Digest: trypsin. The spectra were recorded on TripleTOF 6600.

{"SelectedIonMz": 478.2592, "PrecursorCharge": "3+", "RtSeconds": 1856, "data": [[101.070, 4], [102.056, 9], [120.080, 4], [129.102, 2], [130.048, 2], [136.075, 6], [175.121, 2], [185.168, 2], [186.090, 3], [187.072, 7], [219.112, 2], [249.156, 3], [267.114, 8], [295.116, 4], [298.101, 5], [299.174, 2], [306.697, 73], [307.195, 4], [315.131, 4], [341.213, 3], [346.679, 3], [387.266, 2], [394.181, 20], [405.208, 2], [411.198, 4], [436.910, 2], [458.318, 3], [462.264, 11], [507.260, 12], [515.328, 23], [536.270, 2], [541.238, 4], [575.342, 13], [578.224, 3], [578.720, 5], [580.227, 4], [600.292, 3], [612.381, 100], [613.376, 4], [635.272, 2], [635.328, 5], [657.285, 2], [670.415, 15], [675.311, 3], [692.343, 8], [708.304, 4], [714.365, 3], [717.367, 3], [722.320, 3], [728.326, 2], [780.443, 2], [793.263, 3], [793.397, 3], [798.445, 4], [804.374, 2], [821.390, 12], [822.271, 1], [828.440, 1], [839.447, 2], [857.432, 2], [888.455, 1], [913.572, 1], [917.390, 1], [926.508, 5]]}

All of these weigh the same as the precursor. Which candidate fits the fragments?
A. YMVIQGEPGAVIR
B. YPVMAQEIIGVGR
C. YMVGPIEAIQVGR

Option A. How many b and y ions match? 13 for A, 1 for B and 3 for C.

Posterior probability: 0.99
Fragment assignments:
101.070 Imm-Q
102.056 Imm-E
136.075 Imm-Y
175.121 y1
187.072 int. GE
267.114 a2
295.116 b2
299.174 int. IQG
306.697 y6++
315.131 int. QGE
387.266 y3
394.181 b3
507.260 b4
515.328 y5
612.381 y6
635.328 b5
675.311 b6-NH3
692.343 b6
780.443 y8-H2O
793.397 a7
798.445 y8
804.374 b7-NH3
821.390 b7
926.508 y9